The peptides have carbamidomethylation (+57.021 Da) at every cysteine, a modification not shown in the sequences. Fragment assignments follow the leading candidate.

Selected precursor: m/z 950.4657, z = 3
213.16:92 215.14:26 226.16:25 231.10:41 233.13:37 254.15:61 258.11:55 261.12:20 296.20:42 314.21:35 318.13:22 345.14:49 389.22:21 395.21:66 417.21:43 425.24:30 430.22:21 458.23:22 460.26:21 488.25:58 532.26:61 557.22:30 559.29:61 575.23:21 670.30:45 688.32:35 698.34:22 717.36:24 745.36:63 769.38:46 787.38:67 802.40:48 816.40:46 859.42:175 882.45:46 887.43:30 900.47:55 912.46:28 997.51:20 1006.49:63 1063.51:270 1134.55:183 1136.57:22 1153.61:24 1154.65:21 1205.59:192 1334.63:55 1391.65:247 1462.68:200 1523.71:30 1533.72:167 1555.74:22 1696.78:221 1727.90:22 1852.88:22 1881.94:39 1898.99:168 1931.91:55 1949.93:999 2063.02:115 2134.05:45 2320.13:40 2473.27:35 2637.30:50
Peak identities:
213.16: b2
215.14: int LT
231.10: int TE
254.15: int PGV
258.11: int GEA
296.20: b3-H2O
314.21: b3
318.13: int TES
345.14: int SGEA
395.21: y3
417.21: int PGVY
425.24: b4-H2O
488.25: int PGVYA
532.26: y4
559.29: int PGVYAA
698.34: b7-H2O
769.38: b8-H2O
787.38: b8
802.40: y8
859.42: y9
882.45: b9-H2O
900.47: b9
1006.49: y10
1063.51: y11
1134.55: y12
1153.61: b12
1205.59: y13
1334.63: y14
1391.65: y15
1462.68: y16
1533.72: y17
1696.78: y18
1852.88: y20
1931.91: y21-H2O
1949.93: y21
2063.02: y22
2134.05: y23
2320.13: y25
Best candidate: VLTESGEALPGVYAAGEAAGFGGGGVHGYR (confidence 99%)
PTMs: none; Chemical formula: C126H189N35O41; Calculated mass: 2848.3780 Da; Mass error: -1.0 ppm; Intensity explained: 82%; Cleavages seen: 20 of 29; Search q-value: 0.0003; Organism: Streptomyces rimosus; Order taken from the database: V1-L2, E4-S5, G6-E7, G11-V12, G23-V26, G28-R30

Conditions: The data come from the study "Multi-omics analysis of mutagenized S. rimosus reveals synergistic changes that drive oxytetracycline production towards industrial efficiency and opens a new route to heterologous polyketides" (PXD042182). Species sampled: Streptomyces rimosus subsp. rimosus. Sample conditions: material: cells. The digestion used trypsin. Measurements were performed with Q Exactive HF as the instrument. Fragment m/z values are singly charged equivalents where a charge could be assigned, and as recorded otherwise.